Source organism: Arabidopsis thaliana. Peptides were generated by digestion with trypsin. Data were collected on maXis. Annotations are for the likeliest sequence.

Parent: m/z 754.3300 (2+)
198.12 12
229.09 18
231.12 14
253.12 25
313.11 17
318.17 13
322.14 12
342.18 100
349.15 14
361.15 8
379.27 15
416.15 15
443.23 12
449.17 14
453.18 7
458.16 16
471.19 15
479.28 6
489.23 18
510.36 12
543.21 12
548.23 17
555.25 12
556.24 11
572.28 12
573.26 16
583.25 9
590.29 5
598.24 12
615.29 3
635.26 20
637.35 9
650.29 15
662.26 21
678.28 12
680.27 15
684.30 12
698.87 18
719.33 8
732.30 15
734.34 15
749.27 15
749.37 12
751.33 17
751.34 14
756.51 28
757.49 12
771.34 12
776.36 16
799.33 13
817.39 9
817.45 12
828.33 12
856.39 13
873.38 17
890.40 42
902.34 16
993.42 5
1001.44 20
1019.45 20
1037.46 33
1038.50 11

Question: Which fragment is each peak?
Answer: 253.12 [y2 +SF] | 471.19 [y4 +MS] | 732.30 [y7 +GGF] | 229.09 [b2 +NN] | 342.18 [b3 +L] | 590.29 [b5 +FT] | 719.33 [b6 +E] | 776.36 [b7 +G] | 890.40 [b9 +GG] | 1037.46 [b10 +F] | 322.14 [y3-H2O] | 453.18 [y4-H2O] | 572.28 [b5-H2O] | 573.26 [b5-NH3] | 873.38 [b9-NH3] | 1019.45 [b10-H2O]

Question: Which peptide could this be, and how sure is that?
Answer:
1. NNLFTEGGGFMSSF (0.99)

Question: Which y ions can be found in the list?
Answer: y2, y4 and y7.